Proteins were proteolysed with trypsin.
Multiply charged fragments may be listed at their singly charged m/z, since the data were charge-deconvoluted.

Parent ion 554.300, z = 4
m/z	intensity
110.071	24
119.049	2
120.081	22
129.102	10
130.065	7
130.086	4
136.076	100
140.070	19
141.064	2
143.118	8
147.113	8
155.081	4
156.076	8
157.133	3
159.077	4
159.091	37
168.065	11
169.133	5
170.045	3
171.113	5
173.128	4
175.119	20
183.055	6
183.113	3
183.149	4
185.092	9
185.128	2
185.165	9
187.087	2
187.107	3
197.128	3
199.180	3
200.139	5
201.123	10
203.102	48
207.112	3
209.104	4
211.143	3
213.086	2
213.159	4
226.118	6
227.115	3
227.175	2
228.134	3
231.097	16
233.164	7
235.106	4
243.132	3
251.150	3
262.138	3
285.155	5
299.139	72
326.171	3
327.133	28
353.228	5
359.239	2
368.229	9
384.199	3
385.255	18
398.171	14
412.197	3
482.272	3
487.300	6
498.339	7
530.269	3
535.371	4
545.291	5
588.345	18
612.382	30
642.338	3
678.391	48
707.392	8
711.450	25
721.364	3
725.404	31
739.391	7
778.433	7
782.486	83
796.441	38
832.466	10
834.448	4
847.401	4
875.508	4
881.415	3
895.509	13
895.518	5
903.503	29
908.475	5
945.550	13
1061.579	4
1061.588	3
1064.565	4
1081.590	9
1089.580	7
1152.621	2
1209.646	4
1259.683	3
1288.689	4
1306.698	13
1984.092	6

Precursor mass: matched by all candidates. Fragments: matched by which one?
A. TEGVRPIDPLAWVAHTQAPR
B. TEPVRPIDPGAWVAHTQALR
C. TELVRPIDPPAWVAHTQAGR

Choose B, TEPVRPIDPGAWVAHTQALR. Count the b and y ions that match: 3 for A, 14 for B and 3 for C.

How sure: 0.99
Ions assigned:
110.071 → imm(H)
159.091 → imm(W)
175.119 → y_1
203.102 → a_2
213.086 → b_2-H2O
226.118 → int PGA
231.097 → b_2
326.171 → int EPV
353.228 → int PVR
359.239 → y_3
412.197 → int PGAW
482.272 → int EPVR
487.300 → y_4
588.345 → y_5
678.391 → int PVRPID
707.392 → y_6-H2O
725.404 → y_6
778.433 → y_7-H2O
796.441 → y_7
895.509 → y_8
908.475 → b_8
1064.565 → y_9-NH3
1081.590 → y_9
1152.621 → y_10
1209.646 → y_11
1288.689 → y_12-H2O
1306.698 → y_12
1984.092 → y_18